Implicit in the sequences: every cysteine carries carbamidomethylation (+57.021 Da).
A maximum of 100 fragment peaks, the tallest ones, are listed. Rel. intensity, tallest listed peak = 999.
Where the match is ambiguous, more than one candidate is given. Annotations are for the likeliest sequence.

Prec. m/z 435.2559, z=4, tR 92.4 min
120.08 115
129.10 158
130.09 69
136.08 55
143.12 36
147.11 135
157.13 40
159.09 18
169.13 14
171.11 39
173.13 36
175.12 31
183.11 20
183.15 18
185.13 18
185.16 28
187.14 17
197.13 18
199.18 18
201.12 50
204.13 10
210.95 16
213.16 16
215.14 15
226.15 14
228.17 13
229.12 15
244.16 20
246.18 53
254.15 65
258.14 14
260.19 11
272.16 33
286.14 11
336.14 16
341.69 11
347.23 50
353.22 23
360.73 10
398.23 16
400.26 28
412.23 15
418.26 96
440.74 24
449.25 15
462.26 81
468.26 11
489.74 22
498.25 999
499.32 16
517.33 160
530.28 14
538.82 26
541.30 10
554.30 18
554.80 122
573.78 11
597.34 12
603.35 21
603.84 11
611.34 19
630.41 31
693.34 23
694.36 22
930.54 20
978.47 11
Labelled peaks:
- 129.10: y1-H2O+
- 130.09: y1-NH3+
- 136.08: imm(Y)
- 143.12: int(LG-CO)
- 147.11: y1+
- 171.11: int(LG)
- 185.16: int(IV-CO)
- 201.12: y4-NH3++
- 213.16: int(IV)
- 228.17: y2-H2O+
- 229.12: int(DI)
- 246.18: y2+
- 254.15: int(VAT-H2O)
- 272.16: int(VAT)
- 286.14: int(LGD)
- 347.23: y3+
- 400.26: y4-H2O+
- 412.23: b6++
- 418.26: y4+
- 440.74: b7++
- 489.74: b8-NH3++
- 498.25: b8++
- 499.32: y5-H2O+
- 517.33: y5+
- 530.28: b4-NH3+
- 554.80: b9++
- 611.34: b10++
- 630.41: y6+
- 693.34: b5-NH3+
- 978.47: b8-NH3+
Peptide candidates:
* RRYAYLGDIIVATVK	0.99
PTMs: none
Calculated monoisotopic mass: 1736.9937 Da
Precursor mass error: +0.4 ppm
Matched intensity: 75%
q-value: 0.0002
Order not shown by the fragments: R1-L6

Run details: Sample details: organism: Homo sapiens; material: dental calculus (archaeological). Protease: trypsin. Spectra from Q Exactive Plus, fragmentation method HCD.